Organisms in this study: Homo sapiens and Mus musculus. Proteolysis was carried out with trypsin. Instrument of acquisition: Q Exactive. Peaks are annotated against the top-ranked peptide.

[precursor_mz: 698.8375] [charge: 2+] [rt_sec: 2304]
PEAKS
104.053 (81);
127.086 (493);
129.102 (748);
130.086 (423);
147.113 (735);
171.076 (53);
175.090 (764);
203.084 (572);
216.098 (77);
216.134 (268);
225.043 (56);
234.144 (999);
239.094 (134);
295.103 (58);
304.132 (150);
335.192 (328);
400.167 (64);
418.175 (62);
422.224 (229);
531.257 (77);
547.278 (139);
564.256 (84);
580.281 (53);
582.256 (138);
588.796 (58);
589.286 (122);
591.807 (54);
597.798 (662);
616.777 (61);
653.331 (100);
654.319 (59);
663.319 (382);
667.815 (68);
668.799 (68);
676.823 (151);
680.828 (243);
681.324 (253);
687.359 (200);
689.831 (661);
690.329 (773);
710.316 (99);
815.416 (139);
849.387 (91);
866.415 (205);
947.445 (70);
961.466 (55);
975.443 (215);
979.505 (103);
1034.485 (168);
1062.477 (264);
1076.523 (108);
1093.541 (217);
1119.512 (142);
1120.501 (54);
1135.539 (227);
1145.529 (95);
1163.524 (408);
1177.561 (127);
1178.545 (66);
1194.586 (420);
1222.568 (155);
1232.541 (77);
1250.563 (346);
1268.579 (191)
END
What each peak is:
147.113	y_1
234.144	y_2
335.192	y_3
422.224	y_4
582.256	y_5
710.316	y_6
866.415	y_7
979.505	y_8
1093.541	y_9
547.278	y_9^2+
1194.586	y_10
597.798	y_10^2+
663.319	y_11^2+
203.084	b_2
304.132	b_3
418.175	b_4
531.257	b_5
687.359	b_6
815.416	b_7
975.443	b_8
1062.477	b_9
1163.524	b_10
1250.563	b_11
129.102	y_1-H2O
130.086	y_1-NH3
216.134	y_2-H2O
849.387	y_7-NH3
1076.523	y_9-NH3
1177.561	y_10-NH3
588.796	y_10-H2O^2+
589.286	y_10-NH3^2+
654.319	y_11-H2O^2+
400.167	b_4-H2O
1145.529	b_10-H2O
1232.541	b_11-H2O
616.777	b_11-H2O^2+
175.090	a_2
1034.485	a_9
1135.539	a_10
1222.568	a_11
689.831	prec-H2O^2+
690.329	prec-NH3^2+
216.098	TN internal
104.053	imm M
Candidates:
  AMTNLRQC[+57.0215]STSK (0.99)
Modified residues: carbamidomethylation on C8
Calculated mass: 1395.6599 Da
Cleavages seen: 11 of 11
Protein: Serotransferrin (TF, Q29443)
Protein's organism: Bos taurus
Precursor neutral mass: 1395.660 Da
Residues the ladder does not order: none